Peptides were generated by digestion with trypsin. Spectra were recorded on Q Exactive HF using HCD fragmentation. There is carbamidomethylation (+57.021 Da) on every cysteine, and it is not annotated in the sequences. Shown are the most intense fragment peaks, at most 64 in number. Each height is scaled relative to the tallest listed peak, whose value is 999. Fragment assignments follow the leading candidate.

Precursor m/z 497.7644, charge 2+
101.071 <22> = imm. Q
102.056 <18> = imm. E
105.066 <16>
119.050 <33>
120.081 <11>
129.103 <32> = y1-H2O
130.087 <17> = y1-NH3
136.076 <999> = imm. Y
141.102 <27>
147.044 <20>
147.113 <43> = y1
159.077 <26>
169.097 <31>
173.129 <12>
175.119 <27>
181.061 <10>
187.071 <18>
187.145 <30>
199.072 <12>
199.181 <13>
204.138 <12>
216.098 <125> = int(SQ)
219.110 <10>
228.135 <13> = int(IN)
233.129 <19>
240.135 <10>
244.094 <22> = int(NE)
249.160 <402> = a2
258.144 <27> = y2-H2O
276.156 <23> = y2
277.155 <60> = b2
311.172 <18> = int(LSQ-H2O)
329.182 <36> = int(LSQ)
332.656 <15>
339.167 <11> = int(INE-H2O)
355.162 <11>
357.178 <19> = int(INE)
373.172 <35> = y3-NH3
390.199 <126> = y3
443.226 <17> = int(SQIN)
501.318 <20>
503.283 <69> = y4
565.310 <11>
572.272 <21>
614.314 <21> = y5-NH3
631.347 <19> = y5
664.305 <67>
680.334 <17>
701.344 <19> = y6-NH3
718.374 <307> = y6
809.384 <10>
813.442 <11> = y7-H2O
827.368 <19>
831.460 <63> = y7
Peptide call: YLSQINEK (prob. 0.99)
Chemical formula: C44H71N11O15; Theoretical neutral mass: 993.5131 Da; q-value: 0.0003; Measured neutral mass: 993.514 Da; Residues whose order the peaks leave open: none